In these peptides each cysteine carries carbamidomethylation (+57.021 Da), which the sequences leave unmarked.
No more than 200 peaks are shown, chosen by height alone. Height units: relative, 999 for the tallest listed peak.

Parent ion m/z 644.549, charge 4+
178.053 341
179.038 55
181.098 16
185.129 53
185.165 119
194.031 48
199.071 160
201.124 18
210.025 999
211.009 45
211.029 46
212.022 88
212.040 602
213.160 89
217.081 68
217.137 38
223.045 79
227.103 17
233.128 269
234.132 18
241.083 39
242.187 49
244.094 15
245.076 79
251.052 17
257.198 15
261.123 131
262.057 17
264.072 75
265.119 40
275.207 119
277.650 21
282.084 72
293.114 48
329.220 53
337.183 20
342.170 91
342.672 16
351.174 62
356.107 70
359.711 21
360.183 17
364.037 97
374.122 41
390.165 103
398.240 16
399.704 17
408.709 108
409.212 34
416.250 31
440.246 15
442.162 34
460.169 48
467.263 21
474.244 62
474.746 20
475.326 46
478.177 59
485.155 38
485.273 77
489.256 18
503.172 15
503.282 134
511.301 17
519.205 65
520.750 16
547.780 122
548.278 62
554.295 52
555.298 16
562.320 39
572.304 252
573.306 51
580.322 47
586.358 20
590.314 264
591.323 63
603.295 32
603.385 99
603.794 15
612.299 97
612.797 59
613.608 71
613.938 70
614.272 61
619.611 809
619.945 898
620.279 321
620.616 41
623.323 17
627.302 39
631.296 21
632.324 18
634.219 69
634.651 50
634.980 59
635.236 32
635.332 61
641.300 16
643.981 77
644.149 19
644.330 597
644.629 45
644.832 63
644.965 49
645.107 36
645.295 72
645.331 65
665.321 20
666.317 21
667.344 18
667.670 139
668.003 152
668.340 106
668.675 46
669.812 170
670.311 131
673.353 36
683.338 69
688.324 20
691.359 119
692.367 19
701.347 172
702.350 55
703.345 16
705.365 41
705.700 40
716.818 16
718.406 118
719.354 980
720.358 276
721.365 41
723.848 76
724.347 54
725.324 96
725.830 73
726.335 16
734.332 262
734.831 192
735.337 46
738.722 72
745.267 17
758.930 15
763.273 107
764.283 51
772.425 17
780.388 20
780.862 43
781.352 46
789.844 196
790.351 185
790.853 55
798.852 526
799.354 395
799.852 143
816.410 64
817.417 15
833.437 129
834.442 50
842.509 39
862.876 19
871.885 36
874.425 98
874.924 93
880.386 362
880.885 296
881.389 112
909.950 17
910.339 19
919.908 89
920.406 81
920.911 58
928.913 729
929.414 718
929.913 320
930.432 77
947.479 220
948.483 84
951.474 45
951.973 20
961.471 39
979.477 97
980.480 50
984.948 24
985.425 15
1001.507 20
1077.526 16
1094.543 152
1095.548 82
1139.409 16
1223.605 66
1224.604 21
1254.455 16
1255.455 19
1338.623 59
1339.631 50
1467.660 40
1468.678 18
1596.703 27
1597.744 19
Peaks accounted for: 275.207 [y2]; 475.326 [y4]; 603.385 [y5]; 718.406 [y6]; 359.711 [y6 2+]; 833.437 [y7]; 947.479 [y8]; 474.244 [y8 2+]; 1094.543 [y9]; 547.780 [y9 2+]; 1223.605 [y10]; 612.299 [y10 2+]; 1338.623 [y11]; 669.812 [y11 2+]; 1467.660 [y12]; 734.332 [y12 2+]; 1596.703 [y13]; 798.852 [y13 2+]; 880.386 [y14 2+]; 928.913 [y15 2+]; 619.611 [y15 3+]; 242.187 [b2]; 329.220 [b3]; 416.250 [b4]; 503.282 [b5]; 590.314 [b6]; 719.354 [b7]; 360.183 [b7 2+]; 816.410 [b8]; 408.709 [b8 2+]; 979.477 [b9]; 871.885 [b15 2+]; 257.198 [y2-H2O]; 586.358 [y5-NH3]; 1077.526 [y9-NH3]; 603.295 [y10-H2O 2+]; 725.324 [y12-H2O 2+]; 789.844 [y13-H2O 2+]; 919.908 [y15-H2O 2+]; 398.240 [b4-H2O]; 485.273 [b5-H2O]; 572.304 [b6-H2O]; 701.347 [b7-H2O]; 351.174 [b7-H2O 2+]; 399.704 [b8-H2O 2+]; 961.471 [b9-H2O]; 862.876 [b15-H2O 2+]; 562.320 [a6]; 691.359 [a7]; 951.474 [a9]; 199.071 [internal SE-H2O]; 201.124 [internal LS]; 217.081 [internal SE]; 227.103 [internal EP]; 233.128 [internal PY-CO]; 244.094 [internal DQ]; 245.076 [internal ED]; 261.123 [internal PY]; 265.119 [internal YE-CO]; 293.114 [internal YE]; 356.107 [internal EED-H2O]; 374.122 [internal EED]; 390.165 [internal EPY]; 519.205 [internal EPYE]; 763.273 [internal PYEEDE]; 234.132 [internal PY-CO isotope]; 409.212 [b8 2+ isotope]; 474.746 [y8 2+ isotope]; 548.278 [y9 2+ isotope]; 573.306 [b6-H2O isotope]; 591.323 [b6 isotope]; 603.794 [y10-H2O 2+ isotope]; 612.797 [y10 2+ isotope]; 619.945 [y15 3+ isotope]; 620.279 [y15 3+ 2nd isotope]; 620.616 [y15 3+ 3rd isotope]; 670.311 [y11 2+ isotope]; 692.367 [a7 isotope]; 702.350 [b7-H2O isotope]; 720.358 [b7 isotope]; 721.365 [b7 2nd isotope]; 725.830 [y12-H2O 2+ isotope]; 726.335 [y12-H2O 2+ 2nd isotope]; 734.831 [y12 2+ isotope]; 735.337 [y12 2+ 2nd isotope]; 764.283 [internal PYEEDE isotope]; 790.351 [y13-H2O 2+ isotope]; 790.853 [y13-H2O 2+ 2nd isotope]; 799.354 [y13 2+ isotope]; 799.852 [y13 2+ 2nd isotope]; 817.417 [b8 isotope]; 834.442 [y7 isotope]; 880.885 [y14 2+ isotope]; 881.389 [y14 2+ 2nd isotope]; 920.406 [y15-H2O 2+ isotope]; 920.911 [y15-H2O 2+ 2nd isotope]; 929.414 [y15 2+ isotope]; 929.913 [y15 2+ 2nd isotope]; 948.483 [y8 isotope]; 980.480 [b9 isotope]; 1095.548 [y9 isotope]; 1224.604 [y10 isotope]; 1339.631 [y11 isotope]
Ranked matches:
* KLSSSSEPYEEDEFNDDQSIKK [99%]
Modified residues: none
Elemental formula: C109H167N27O45
Share of listed intensity explained: 67%
Source protein: SWI/SNF-related matrix-associated actin-dependent regulator of chromatin subfamily A containing DEAD/H box 1 (SMARCAD1, Q9H4L7)
Precursor neutral mass: 2574.167 Da

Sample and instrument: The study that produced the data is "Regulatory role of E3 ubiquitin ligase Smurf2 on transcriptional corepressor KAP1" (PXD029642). The analysed material came from Homo sapiens. Enzymatic digestion was performed using trypsin. Data were collected with HCD fragmentation on Q Exactive.